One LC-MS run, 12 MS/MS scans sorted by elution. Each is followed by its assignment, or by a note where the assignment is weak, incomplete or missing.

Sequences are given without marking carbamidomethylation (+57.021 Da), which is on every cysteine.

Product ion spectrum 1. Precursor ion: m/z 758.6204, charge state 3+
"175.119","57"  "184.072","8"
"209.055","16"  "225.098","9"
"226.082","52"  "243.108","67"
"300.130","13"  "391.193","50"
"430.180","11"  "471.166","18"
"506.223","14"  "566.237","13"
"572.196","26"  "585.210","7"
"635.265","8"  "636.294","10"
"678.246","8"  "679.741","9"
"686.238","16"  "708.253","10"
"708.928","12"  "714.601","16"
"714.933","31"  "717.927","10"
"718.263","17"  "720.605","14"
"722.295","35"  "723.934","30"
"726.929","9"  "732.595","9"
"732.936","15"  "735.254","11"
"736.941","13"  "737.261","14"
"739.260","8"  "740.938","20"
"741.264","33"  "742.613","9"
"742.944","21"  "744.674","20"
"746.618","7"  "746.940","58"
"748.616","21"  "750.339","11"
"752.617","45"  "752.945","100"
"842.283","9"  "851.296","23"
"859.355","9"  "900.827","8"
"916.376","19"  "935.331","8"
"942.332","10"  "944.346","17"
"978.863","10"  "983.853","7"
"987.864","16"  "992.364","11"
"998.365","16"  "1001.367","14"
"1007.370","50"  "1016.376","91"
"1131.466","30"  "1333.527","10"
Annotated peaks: 175.119 = y1, 225.098 = b2-H2O, 226.082 = b2-NH3, 243.108 = b2, 300.130 = b3, 391.193 = y3, 430.180 = y7++, 506.223 = y4, 566.237 = y10++, 635.265 = y5, 720.605 = y20+++, 722.295 = y6, 752.617 = precursor-H2O+++, 752.945 = precursor-NH3+++, 851.296 = y15++, 859.355 = y7, 900.827 = y16++, 916.376 = y8, 942.332 = b18++, 944.346 = y17++, 978.863 = y18-H2O++, 987.864 = y18++, 1007.370 = y19-H2O++, 1016.376 = y19++, 1131.466 = y10, 1333.527 = y12
Hits:
1. NQGSSVSQDSDSQGHSEDSER with a calcium ion in place of two protons (+37.947 Da); the site is not settled 0.90
Organism: Homo sapiens

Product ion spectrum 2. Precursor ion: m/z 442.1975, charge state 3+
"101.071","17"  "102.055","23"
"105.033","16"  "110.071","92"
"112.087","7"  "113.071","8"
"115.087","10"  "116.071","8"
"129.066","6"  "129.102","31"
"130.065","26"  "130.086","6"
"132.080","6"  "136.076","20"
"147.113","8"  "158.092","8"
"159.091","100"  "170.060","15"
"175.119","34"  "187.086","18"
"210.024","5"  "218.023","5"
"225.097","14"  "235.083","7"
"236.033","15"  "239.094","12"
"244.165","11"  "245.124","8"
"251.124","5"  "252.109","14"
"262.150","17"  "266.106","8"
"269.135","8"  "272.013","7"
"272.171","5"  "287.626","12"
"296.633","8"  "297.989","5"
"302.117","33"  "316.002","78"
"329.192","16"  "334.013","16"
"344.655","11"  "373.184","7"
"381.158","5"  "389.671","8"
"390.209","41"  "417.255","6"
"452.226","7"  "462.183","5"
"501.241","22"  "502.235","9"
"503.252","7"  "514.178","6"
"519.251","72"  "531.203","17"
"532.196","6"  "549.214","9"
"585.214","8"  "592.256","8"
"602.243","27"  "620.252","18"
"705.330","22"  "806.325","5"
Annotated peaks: 101.071 = Imm-Q, 102.055 = Imm-E, 110.071 = Imm-H, 112.087 = Imm-R-NH3, 158.092 = y1-NH3, 159.091 = Imm-W, 175.119 = y1, 235.083 = b2-NH3, 245.124 = y2-NH3, 251.124 = y4-H2O++, 252.109 = b2, 262.150 = y2, 266.106 = b5-H2O++, 302.117 = b6-NH3++, 344.655 = y5-NH3++, 373.184 = y3-NH3, 390.209 = y3, 462.183 = b4, 501.241 = y4-H2O, 519.251 = y4, 531.203 = b5-H2O, 549.214 = b5, 592.256 = a6, 602.243 = b6-H2O, 620.252 = b6, 705.330 = y5, 806.325 = b7
Hits:
1. NHH[Oxidation]GSAWEQSR 0.70

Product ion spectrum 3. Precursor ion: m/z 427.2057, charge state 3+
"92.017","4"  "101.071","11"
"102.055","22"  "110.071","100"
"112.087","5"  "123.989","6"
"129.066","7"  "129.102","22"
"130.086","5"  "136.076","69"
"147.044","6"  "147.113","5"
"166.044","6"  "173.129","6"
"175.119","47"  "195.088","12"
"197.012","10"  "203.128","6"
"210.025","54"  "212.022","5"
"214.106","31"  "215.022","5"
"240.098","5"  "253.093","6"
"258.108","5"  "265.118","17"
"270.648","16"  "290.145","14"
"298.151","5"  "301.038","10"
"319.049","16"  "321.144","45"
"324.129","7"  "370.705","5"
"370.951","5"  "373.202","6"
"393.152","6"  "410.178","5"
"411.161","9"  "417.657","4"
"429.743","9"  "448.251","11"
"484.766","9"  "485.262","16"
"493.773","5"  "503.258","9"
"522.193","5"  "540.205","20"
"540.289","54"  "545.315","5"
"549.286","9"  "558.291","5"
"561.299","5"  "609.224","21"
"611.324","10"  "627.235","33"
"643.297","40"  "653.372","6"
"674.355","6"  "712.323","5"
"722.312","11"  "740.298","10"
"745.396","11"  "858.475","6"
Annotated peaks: 102.055 = Imm-E, 110.071 = Imm-H, 112.087 = Imm-R-NH3, 175.119 = y1, 195.088 = b2, 270.648 = y4++, 324.129 = b3, 370.705 = y6++, 393.152 = b4-H2O, 411.161 = b4, 522.193 = b5-H2O, 540.205 = b5, 540.289 = y4, 609.224 = b6-H2O, 627.235 = b6, 653.372 = y5, 722.312 = b7-H2O
Hits:
1. HGESESIVHER 0.99
Organism: Homo sapiens | Order not shown by the fragments: H1-G2, V8-E10

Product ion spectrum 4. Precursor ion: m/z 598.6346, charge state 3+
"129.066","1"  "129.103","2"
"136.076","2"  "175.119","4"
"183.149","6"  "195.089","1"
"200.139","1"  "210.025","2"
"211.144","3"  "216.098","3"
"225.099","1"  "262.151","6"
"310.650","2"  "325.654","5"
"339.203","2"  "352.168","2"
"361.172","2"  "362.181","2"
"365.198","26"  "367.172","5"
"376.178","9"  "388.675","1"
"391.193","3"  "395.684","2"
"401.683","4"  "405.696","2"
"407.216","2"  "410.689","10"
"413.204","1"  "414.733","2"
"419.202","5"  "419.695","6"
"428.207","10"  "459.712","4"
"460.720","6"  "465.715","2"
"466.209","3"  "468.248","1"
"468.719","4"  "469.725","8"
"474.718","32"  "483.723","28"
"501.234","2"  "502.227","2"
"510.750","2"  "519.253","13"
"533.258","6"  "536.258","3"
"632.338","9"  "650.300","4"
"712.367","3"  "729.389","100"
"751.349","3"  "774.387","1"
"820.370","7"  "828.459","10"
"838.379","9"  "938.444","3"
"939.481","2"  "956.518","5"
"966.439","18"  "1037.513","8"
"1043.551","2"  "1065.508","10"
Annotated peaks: 175.119 = y1, 183.149 = internal PL-CO, 211.144 = internal PL, 216.098 = internal NT, 262.151 = y2, 325.654 = b5++, 339.203 = internal PLQ, 365.198 = y6++, 367.172 = b6-H2O++, 376.178 = b6++, 391.193 = y3, 407.216 = b3, 410.689 = b7-H2O++, 414.733 = y7++, 419.695 = b7++, 468.248 = internal PLQE, 474.718 = b8-H2O++, 483.723 = b8++, 502.227 = y4-NH3, 519.253 = y4, 533.258 = b9++, 536.258 = b4, 632.338 = y5, 650.300 = b5, 712.367 = y6-NH3, 729.389 = y6, 751.349 = b6, 820.370 = b7-H2O, 828.459 = y7, 838.379 = b7, 938.444 = a8, 956.518 = y8, 966.439 = b8, 1037.513 = a9, 1043.551 = y9, 1065.508 = b9
Hits:
1. [Delta:H(2)C(2)]-SRHENTSQVPLQESR 0.85
Organism: Homo sapiens | Order not shown by the fragments: S1-H3

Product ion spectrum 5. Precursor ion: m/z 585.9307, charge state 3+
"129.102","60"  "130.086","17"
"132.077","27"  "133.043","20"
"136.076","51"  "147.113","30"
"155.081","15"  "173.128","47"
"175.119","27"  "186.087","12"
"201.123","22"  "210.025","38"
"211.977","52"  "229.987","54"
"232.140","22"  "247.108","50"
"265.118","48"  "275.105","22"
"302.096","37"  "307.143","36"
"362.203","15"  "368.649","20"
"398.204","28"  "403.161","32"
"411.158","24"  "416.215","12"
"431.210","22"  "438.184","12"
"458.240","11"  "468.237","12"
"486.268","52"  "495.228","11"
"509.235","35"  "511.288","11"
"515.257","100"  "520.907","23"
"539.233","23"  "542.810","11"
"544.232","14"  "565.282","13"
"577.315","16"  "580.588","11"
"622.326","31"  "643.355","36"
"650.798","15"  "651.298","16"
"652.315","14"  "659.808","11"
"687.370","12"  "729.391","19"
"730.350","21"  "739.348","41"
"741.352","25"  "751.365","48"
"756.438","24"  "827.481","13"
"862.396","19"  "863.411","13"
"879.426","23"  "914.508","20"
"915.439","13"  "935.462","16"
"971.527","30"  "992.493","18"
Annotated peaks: nothing assigned
Hits: unidentified

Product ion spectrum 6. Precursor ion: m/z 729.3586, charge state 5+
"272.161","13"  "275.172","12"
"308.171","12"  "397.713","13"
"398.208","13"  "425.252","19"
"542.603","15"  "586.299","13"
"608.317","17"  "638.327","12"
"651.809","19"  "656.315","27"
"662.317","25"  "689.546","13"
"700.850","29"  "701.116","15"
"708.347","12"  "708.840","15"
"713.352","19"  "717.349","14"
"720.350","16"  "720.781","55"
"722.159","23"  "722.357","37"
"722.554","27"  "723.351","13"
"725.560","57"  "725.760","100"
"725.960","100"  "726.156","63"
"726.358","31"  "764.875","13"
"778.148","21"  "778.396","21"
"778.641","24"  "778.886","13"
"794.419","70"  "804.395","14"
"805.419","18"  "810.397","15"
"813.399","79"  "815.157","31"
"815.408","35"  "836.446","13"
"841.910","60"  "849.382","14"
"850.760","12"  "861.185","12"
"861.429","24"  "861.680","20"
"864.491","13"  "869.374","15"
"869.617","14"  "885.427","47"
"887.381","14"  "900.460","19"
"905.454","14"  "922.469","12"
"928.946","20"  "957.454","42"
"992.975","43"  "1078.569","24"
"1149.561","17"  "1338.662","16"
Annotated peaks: 275.172 = y3, 308.171 = internal AVH, 397.713 = y8++, 608.317 = y12++, 725.560 = precursor-H2O^5, 725.760 = precursor-NH3^5, 725.960 = precursor-NH3^5 M+1, 726.156 = precursor-NH3^5 M+2, 726.358 = precursor-NH3^5 M+3, 794.419 = y8, 849.382 = b17-NH3++, 900.460 = y18++, 905.454 = y9-NH3, 922.469 = y9, 1078.569 = y11
Hits:
1. EAGQFGHDIHHTAGQAGKEGDIAVHGVQPGVHEAGK selected as M+1 0.60

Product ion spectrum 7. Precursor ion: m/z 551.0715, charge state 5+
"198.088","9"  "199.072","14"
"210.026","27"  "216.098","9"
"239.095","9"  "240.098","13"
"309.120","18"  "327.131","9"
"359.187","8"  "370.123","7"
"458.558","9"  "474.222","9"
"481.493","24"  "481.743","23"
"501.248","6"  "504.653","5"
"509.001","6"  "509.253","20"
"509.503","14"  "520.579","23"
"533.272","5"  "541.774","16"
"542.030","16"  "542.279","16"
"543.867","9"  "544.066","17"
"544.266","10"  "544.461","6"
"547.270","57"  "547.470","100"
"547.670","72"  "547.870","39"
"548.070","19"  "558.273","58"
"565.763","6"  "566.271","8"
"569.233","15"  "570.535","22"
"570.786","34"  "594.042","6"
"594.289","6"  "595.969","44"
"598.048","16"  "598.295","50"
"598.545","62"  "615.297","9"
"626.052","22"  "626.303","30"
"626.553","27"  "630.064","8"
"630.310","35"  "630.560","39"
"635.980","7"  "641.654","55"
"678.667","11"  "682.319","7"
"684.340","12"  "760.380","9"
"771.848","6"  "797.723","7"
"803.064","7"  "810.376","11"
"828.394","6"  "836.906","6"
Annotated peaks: 198.088 = b2-H2O, 199.072 = b2-NH3, 216.098 = b2, 327.131 = b3-NH3, 359.187 = y5++, 458.558 = y10+++, 474.222 = b8-H2O++, 520.579 = y12+++, 547.270 = precursor-H2O^5, 547.470 = precursor-NH3^5, 547.670 = precursor-NH3^5 M+1, 547.870 = precursor-NH3^5 M+2, 548.070 = precursor-NH3^5 M+3, 558.273 = y13+++, 569.233 = b5-H2O, 595.969 = y14+++, 641.654 = y15+++, 678.667 = b17+++, 682.319 = b6-H2O, 684.340 = y16+++, 760.380 = y18+++, 771.848 = y12-NH3++, 803.064 = y19+++, 810.376 = b7-H2O, 828.394 = b7, 836.906 = y13++
Hits:
1. QSQQDLQHLLGEQQERDREQER selected as M+1 0.85
Organism: Homo sapiens | Order not shown by the fragments: Q1-S2, D5-L6, G11-E12, Q13-D17, R18-R22

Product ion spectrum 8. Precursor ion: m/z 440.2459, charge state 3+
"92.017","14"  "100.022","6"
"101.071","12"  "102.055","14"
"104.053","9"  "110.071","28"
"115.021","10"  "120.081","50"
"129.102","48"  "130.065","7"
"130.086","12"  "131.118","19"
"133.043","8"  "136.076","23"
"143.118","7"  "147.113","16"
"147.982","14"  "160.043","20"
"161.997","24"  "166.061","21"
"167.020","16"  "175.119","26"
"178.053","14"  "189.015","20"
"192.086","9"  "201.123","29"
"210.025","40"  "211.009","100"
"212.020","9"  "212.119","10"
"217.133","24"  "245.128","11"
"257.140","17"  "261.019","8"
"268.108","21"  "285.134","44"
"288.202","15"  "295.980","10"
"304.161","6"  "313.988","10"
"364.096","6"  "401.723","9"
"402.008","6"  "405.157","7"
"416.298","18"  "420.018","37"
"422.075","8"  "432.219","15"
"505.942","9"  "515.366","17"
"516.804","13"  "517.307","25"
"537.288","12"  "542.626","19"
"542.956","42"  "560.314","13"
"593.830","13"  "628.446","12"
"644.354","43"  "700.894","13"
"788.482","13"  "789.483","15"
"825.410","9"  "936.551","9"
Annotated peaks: 110.071 = Imm-H, 120.081 = Imm-F, 129.102 = y1-H2O, 130.086 = y1-NH3, 133.043 = Imm-C(cam), 147.113 = y1, 257.140 = a2, 285.134 = b2, 405.157 = internal PFC, 416.298 = y3, 515.366 = y4, 516.804 = y8++, 517.307 = y8++ M+1, 628.446 = y5, 788.482 = y6, 789.483 = y6 M+1
Hits:
1. FHPFCLVLRK selected as M+2 0.90
Organism: Homo sapiens | Order not shown by the fragments: F1-H2, P3-F4, L8-R9

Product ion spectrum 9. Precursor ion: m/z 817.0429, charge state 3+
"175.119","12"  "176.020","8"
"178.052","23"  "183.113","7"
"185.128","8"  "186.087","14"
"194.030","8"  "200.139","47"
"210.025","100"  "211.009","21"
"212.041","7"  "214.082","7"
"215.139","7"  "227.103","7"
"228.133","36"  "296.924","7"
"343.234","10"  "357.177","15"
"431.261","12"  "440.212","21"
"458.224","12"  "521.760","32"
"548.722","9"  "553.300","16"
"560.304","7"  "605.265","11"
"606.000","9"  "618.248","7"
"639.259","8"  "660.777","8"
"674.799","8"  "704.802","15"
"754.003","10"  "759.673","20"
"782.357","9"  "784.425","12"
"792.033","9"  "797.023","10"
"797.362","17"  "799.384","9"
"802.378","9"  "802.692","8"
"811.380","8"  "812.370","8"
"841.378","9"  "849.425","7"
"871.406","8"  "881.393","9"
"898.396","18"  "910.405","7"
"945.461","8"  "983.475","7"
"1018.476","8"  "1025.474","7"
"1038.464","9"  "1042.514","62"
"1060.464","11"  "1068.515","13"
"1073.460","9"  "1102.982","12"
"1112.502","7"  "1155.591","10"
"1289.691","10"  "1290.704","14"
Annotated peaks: 200.139 = a2, 228.133 = b2, 357.177 = b3, 431.261 = y4, 521.760 = y9++, 560.304 = y5, 799.384 = y7-NH3, 871.406 = b7, 945.461 = y8, 1038.464 = y17-NH3++, 1042.514 = y9, 1102.982 = y18-NH3++, 1155.591 = y10
Hits:
1. NLEQEEKQLELPEQQEGQVK plus an iron(III) ion in place of three protons (+52.911 Da), site not determined 0.40

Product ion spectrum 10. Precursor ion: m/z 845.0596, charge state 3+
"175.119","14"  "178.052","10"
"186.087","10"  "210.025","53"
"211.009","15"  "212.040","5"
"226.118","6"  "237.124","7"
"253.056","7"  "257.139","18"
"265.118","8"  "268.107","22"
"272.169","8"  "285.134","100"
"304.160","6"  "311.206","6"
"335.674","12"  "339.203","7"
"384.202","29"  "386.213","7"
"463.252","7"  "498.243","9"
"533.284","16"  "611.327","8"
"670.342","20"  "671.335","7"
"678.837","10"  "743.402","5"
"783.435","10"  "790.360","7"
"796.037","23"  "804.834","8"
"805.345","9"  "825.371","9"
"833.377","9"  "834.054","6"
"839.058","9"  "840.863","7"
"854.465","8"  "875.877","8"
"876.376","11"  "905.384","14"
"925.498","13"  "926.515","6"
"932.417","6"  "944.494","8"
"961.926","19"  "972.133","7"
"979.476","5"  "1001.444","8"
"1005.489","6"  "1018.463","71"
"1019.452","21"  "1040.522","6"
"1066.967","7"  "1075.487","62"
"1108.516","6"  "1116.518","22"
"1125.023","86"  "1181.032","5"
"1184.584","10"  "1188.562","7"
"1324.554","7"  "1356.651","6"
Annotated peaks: 175.119 = y1, 186.087 = internal QG, 257.139 = a2, 272.169 = y2, 285.134 = b2, 335.674 = y5++, 384.202 = b3, 386.213 = y3, 463.252 = y8++, 498.243 = b4, 533.284 = y4, 611.327 = b5, 670.342 = y5, 783.435 = y6, 796.037 = y21+++, 804.834 = b14++, 825.371 = y15++, 839.058 = precursor-H2O+++, 854.465 = y7, 875.877 = b16++, 876.376 = b16++ M+1, 905.384 = y16++, 925.498 = y8, 932.417 = b17++, 961.926 = y17++, 1018.463 = y18++, 1040.522 = y9, 1066.967 = y19-NH3++, 1075.487 = y19++, 1116.518 = y20-NH3++, 1125.023 = y20++, 1184.584 = y11
Hits:
1. FHVNLLCGEEQGSDAALHFNPR plus a sodium ion in place of a proton (+21.982 Da), site not determined 0.90
Organism: Homo sapiens

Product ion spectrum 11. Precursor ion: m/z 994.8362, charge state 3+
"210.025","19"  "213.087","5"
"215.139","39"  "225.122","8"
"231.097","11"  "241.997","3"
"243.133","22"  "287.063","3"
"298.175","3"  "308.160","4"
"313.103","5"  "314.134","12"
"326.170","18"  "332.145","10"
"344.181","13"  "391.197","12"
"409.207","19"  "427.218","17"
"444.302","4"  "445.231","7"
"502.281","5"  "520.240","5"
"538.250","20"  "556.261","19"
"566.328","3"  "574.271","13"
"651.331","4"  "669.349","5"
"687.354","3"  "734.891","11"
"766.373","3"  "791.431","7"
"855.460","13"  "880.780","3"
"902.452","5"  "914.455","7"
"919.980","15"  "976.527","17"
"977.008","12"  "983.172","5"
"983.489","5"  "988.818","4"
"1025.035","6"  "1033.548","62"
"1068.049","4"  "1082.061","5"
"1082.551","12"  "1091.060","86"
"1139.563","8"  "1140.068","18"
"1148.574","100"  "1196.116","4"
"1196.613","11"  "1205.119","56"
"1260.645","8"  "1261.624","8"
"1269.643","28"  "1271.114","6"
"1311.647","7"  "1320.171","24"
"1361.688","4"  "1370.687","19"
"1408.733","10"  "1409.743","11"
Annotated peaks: 213.087 = internal TE-H2O, 215.139 = a2, 225.122 = b2-H2O, 231.097 = internal TE, 243.133 = b2, 314.134 = internal TTE-H2O, 326.170 = b3-H2O, 332.145 = internal TTE, 344.181 = b3, 427.218 = b4-H2O, 444.302 = y3, 445.231 = b4, 502.281 = y8++, 556.261 = b5-H2O, 566.328 = y9++, 574.271 = b5, 669.349 = b6-H2O, 687.354 = b6, 734.891 = y12++, 791.431 = y13++, 855.460 = y14++, 919.980 = y15++, 976.527 = y16++, 988.818 = precursor-H2O+++, 1025.035 = y17-NH3++, 1033.548 = y17++, 1082.061 = y18-H2O++, 1082.551 = y18-NH3++, 1091.060 = y18++, 1139.563 = y19-H2O++, 1140.068 = y19-NH3++, 1148.574 = y19++, 1196.116 = y20-H2O++, 1196.613 = y20-NH3++, 1205.119 = y20++, 1260.645 = y21-H2O++, 1269.643 = y21++, 1311.647 = y22-NH3++, 1320.171 = y22++, 1361.688 = y23-H2O++, 1370.687 = y23++
Hits:
1. ELTTEIDN[Deamidated]NIEQISSYKSEITELRR 0.95
Organism: Homo sapiens | Order not shown by the fragments: E1-L2, S14-Y16, S18-E22, L23-R25

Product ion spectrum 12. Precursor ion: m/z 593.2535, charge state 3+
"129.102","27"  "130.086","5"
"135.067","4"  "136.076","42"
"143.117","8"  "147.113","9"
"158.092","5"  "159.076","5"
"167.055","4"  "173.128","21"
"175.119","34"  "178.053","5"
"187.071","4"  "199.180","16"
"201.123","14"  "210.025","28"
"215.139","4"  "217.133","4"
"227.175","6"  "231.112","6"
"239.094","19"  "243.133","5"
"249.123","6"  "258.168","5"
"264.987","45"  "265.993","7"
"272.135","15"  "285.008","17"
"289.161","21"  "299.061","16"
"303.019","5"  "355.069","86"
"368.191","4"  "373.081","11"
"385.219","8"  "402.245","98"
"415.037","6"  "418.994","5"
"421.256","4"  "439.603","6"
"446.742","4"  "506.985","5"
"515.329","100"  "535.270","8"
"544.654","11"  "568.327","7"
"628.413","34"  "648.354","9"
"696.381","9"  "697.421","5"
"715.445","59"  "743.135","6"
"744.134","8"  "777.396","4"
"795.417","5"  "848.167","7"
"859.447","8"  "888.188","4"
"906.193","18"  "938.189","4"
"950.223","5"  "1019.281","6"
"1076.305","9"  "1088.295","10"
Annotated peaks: 136.076 = Imm-Y, 158.092 = y1-NH3, 173.128 = internal LS-CO, 175.119 = y1, 199.180 = internal LI-CO, 201.123 = internal LS, 227.175 = internal LI, 258.168 = y4++, 272.135 = y2-NH3, 289.161 = y2, 385.219 = y3-NH3, 402.245 = y3, 515.329 = y4, 628.413 = y5, 715.445 = y6, 950.223 = b7
Hits:
1. MPCTEDYLSLILNR + an iron(III) ion in place of three protons (+52.911 Da) (site open) 0.90
Organism: Bos taurus

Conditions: In terms of species, the sample is from Homo sapiens. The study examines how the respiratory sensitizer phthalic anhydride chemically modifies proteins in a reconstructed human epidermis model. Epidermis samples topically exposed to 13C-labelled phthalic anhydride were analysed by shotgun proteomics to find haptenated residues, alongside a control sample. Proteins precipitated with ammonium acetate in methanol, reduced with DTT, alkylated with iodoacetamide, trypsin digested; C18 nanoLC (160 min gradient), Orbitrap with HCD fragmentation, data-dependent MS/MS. Sample conditions: material: reconstructed human epidermis. The proteins had been digested by trypsin. Tandem mass spectra were obtained on Q Exactive HF.